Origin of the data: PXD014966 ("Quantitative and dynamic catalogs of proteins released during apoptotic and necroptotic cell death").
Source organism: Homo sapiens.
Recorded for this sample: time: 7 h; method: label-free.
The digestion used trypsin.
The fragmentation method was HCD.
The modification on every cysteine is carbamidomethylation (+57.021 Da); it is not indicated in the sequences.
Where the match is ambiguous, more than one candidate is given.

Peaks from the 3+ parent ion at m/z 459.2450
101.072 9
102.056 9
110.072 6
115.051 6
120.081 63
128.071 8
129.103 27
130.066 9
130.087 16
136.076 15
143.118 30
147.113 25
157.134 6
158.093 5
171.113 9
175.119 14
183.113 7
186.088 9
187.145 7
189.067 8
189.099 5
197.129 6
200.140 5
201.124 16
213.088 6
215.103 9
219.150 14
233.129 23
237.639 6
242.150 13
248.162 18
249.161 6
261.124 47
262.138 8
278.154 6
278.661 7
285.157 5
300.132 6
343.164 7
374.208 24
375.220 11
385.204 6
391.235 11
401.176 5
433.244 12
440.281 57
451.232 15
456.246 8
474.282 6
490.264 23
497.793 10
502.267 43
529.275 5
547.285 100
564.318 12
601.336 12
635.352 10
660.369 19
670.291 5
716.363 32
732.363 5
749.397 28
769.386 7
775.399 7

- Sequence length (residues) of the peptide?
  The peptide has 13 residues.

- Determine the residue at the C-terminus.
  Lysine, written K.

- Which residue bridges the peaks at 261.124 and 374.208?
  gap=113.084; residue=leucine or isoleucine (L/I); residue mass=113.084

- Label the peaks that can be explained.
  y1+ +K at 147.11, y2+ +T at 248.16, y4+ +GQ at 433.24, y5+ +G at 490.26, y6+ +G at 547.29, y7+ +I at 660.37, y8+ +D at 775.40, b2+ +PY at 261.12, b3+ +I at 374.21, b4+ +Q at 502.27, b5+ +V at 601.34, b6+ +D at 716.36, y1-H2O+ at 129.10, y1-NH3+ at 130.09, y6-H2O+ at 529.28, a2+ at 233.13, int. GG at 115.05, int. IG-CO at 143.12, int. GQ-CO at 158.09, int. IG at 171.11, int. GQ at 186.09, int. VD at 215.10, int. IQ at 242.15, int. IGGG at 285.16, int. GGGQ at 300.13, int. QVD at 343.16, int. IQVD at 456.25, imm Q at 101.07, imm Y at 136.08

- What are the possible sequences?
  PYIQVDIGGGQTK (secure, 99%)

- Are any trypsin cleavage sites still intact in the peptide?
  Zero missed sites.

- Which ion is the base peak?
  The signal at m/z 547.285 corresponds to y6+, namely the last 6 residues (GGGQTK), charge 1+.

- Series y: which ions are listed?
  y1, y2, y4, y5, y6, y7 and y8.

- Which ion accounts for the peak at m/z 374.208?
  m/z 374.208 = b3+; the first 3 residues (PYI), charge 1+.